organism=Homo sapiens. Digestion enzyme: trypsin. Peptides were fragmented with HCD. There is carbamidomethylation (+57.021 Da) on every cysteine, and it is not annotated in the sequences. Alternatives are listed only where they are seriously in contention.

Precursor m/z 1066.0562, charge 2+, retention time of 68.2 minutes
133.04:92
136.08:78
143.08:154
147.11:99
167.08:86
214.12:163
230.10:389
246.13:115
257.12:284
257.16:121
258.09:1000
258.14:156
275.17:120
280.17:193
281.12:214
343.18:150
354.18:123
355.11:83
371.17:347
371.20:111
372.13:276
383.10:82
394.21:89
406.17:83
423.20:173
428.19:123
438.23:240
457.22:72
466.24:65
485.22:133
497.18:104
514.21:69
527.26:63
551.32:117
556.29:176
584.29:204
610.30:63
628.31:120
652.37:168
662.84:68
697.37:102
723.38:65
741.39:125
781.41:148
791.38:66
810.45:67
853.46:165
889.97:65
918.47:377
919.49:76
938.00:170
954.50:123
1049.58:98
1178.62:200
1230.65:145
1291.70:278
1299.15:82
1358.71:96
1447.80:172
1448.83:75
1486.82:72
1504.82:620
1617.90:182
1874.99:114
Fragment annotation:
133.04,immonium C(cam)
136.08,immonium Y
143.08,b1
147.11,y1
214.12,int(GGV)
257.12,b2
257.16,y2-18
258.14,y2-17
275.17,y2
354.18,b3
371.17,int(PCI)
372.13,int(NPC)
428.19,int(PCIG)
438.23,y3
485.22,int(NPCI)
497.18,b4-17
514.21,b4
527.26,int(LFHE)
551.32,y4
584.29,int(PCIGGV)
652.37,y5
781.41,y6
918.47,y7
938.00,y16^2
1178.62,y9
1291.70,y10
1447.80,y12
1486.82,y13-18
1504.82,y13
1617.90,y14
1874.99,y16
Possible identities:
- (carb)-VNPCIGGVILFHETLYQK, 0.99
Chemical formula: C97H151N25O27S
Theoretical neutral mass: 2130.0932 Da
Cleavages seen: 15 of 17